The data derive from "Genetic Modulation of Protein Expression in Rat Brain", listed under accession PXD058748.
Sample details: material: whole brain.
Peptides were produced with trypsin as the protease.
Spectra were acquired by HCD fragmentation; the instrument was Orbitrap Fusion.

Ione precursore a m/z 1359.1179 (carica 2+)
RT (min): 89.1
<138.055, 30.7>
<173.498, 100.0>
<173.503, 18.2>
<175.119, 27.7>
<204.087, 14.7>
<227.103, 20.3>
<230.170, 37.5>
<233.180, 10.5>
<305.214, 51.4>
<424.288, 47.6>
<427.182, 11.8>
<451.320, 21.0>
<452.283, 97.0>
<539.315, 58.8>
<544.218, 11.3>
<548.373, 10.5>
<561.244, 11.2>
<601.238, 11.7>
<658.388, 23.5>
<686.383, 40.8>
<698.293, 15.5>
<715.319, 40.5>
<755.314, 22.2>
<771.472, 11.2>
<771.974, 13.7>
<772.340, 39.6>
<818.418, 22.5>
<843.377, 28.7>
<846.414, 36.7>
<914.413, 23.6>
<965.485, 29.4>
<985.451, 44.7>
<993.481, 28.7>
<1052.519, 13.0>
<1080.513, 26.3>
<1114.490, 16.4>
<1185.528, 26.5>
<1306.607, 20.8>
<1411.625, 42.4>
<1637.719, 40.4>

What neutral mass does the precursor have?
The calculation (m/z − 1.00728) × 2 returns 2716.221 Da.

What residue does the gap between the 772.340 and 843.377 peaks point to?
Observed difference: 71.037. Matching residue: alanine (A). Residue mass: 71.037.

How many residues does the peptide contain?
It contains 22 residues.

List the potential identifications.
- [+304.2071]-FSFC[+57.0215]FSPEPEAEAAAGPGPC[+57.0215]ER, 0.99

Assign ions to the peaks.
175.119 -> y1, 561.244 -> y4, 715.319 -> y6, 772.340 -> y7, 843.377 -> y8, 914.413 -> y9, 985.451 -> y10, 1114.490 -> y11, 1185.528 -> y12, 1411.625 -> y14, 1637.719 -> y16, 452.283 -> b1, 539.315 -> b2, 686.383 -> b3, 846.414 -> b4, 993.481 -> b5, 1080.513 -> b6, 1306.607 -> b8, 544.218 -> y4-NH3, 601.238 -> y5-NH3, 698.293 -> y6-NH3, 755.314 -> y7-NH3, 424.288 -> a1, 658.388 -> a3, 818.418 -> a4, 965.485 -> a5, 1052.519 -> a6, 227.103 -> internal PE, 427.182 -> internal EPEA, 305.214 -> intact tag

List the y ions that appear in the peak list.
y1, y4, y6, y7, y8, y9, y10, y11, y12, y14 and y16.

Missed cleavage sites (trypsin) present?
Count: 0.